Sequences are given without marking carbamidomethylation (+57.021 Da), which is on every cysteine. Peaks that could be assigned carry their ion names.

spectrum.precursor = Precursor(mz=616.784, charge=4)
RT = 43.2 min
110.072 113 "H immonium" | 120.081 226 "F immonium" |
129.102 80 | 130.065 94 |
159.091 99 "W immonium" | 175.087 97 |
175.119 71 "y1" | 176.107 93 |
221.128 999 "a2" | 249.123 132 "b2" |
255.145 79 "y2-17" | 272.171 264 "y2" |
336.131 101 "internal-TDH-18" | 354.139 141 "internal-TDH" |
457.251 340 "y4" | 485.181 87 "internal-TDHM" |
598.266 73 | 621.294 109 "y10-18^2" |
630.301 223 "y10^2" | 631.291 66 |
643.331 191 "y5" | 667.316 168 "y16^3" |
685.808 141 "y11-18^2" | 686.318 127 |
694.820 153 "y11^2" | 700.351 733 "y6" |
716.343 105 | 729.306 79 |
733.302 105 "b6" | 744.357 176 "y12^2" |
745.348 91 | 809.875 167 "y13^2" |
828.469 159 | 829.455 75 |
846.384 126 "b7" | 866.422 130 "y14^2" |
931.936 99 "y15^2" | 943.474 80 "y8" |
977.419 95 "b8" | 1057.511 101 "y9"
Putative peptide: TFTDHMLMVEW[Oxidation]NDKGWGQPR - 0.98
Modified residues: oxidation on W11
Chemical formula: C109H158N30O32S2
Theoretical neutral mass: 2463.1100 Da
Intensity explained: 83%
Cleavages seen: 15 of 19
Protein: Branched-chain-amino-acid aminotransferase, mitochondrial (BCAT2, O15382)
Position in protein: 60-79
Measured neutral mass: 2463.107 Da
Residues whose order the peaks leave open: T1-F2, T3-D4, D13-K14, G17-Q18

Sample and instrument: Organism: Homo sapiens. The protease used was trypsin. MS/MS fragmentation: HCD.